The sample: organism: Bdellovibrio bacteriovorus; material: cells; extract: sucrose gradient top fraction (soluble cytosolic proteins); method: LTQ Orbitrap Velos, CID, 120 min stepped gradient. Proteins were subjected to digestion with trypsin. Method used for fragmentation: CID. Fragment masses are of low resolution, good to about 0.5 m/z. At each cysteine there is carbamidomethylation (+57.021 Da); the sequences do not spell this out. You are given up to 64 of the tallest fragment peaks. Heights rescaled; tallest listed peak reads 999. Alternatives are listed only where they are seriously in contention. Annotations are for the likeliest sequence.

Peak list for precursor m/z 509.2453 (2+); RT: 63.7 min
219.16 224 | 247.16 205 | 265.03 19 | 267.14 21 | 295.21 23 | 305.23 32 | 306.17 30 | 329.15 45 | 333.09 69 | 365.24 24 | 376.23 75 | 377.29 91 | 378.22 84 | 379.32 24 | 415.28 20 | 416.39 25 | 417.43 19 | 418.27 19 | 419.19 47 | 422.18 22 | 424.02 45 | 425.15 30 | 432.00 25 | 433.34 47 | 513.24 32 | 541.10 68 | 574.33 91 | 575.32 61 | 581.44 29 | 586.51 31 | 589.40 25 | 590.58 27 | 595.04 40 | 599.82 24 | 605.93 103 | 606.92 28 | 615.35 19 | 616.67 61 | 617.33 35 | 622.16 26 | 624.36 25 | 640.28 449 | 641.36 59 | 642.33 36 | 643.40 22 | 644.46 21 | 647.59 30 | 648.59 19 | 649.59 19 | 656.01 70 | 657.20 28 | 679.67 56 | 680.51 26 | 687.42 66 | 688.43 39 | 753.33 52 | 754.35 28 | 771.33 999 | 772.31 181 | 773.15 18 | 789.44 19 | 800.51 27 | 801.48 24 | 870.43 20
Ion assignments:
m/z 376.23: y3
m/z 640.28: y5
m/z 771.33: y6
m/z 247.16: b2
m/z 378.22: b3
m/z 642.33: b5
m/z 753.33: y6-H2O
m/z 377.29: y6-H2O(2+)
m/z 624.36: b5-H2O
m/z 219.16: a2
m/z 513.24: a4
m/z 379.32: b3 isotope
m/z 641.36: y5 isotope
m/z 772.31: y6 isotope
Possible sequences:
  FVMYTSNR [0.99]
Mods: none
Molecular formula: C45H68N12O13S
Monoisotopic mass: 1016.4750 Da
Bonds covered: 3 of 7
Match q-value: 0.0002
Residues the ladder does not order: F1-V2, Y4-T5, S6-R8